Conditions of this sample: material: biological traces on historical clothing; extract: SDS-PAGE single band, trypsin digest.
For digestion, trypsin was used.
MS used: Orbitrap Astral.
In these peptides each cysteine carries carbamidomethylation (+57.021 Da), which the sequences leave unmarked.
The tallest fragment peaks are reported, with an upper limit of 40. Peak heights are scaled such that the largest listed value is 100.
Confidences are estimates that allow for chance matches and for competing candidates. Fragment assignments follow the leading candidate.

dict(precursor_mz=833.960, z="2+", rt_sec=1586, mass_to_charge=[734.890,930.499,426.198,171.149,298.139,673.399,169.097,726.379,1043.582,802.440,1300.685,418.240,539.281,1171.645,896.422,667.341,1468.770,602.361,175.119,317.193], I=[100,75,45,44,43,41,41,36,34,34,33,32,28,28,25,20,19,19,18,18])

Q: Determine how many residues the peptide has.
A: 16 residues.

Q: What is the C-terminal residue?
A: Arginine (R).

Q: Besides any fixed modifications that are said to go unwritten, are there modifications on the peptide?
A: The answer is no.

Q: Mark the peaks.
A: 169.097 (internal PA); 171.149 (a(2)); 175.119 (y(1)); 298.139 (internal PAE); 317.193 (y(3)); 418.240 (y(4)); 426.198 (internal PAEQ); 539.281 (internal PAEQL); 602.361 (y(6)); 667.341 (internal PAEQLQ); 673.399 (y(7)); 726.379 (y(14)-NH3++); 734.890 (y(14)++); 802.440 (y(8)); 930.499 (y(9)); 1043.582 (y(10)); 1171.645 (y(11)); 1300.685 (y(12)); 1468.770 (y(14))

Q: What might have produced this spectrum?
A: VVPAEQLQEAALTAAR - 85% or VVPAEQLQEAALATAR - 10% or VVPAEQLQEATLAAAR - 5%

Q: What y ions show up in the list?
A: y1, y3, y4, y6, y7, y8, y9, y10, y11, y12 and y14.

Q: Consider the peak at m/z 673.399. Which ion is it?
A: Ion y(7) is the peak at m/z 673.399: the last 7 residues (AALTAAR), charge 1+.

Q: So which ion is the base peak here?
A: m/z: 734.890 | Ion: y(14)++ | Description: the last 14 residues (PAEQLQEAALTAAR), charge 2+